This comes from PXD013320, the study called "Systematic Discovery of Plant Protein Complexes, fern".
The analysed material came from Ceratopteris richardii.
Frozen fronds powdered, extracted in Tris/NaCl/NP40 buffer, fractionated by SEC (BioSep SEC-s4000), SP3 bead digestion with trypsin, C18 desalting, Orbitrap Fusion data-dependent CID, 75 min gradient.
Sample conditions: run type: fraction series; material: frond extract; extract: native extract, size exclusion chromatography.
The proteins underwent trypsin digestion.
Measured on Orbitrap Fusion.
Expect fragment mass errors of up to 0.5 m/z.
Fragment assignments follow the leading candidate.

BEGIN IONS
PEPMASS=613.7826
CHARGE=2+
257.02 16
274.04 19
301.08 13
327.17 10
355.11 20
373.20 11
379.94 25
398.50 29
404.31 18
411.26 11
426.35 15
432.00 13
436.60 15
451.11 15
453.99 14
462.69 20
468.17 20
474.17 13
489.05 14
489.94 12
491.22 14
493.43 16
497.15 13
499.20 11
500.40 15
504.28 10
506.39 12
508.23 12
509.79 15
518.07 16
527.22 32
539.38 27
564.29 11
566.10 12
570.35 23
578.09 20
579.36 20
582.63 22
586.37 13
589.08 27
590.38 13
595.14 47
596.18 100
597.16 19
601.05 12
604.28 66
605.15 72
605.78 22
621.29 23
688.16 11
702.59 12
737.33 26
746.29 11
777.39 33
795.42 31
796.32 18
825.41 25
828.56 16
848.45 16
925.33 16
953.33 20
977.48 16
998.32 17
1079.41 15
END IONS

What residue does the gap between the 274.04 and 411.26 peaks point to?
The difference is 137.22, which corresponds to histidine (H), residue mass 137.06.

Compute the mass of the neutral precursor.
M = (m/z − 1.00728) × 2 = 1225.551 Da.

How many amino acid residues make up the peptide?
Number of residues: 10.

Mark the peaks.
ion	m/z
y2 +VR	274.04
y3 +H	411.26
y4 +Q	539.38
y7 +GQA	795.42
y9++ +EE	527.22
b3 +[Acetyl]-MEE	432.00
b4 +G	489.05
b6 +QA	688.16
b8 +QH	953.33
precursor-H2O++	605.15
y7 isotope	796.32

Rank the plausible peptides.
[Acetyl]-MEEGQAQHVR
Conf.: 99%
Competing matches: none close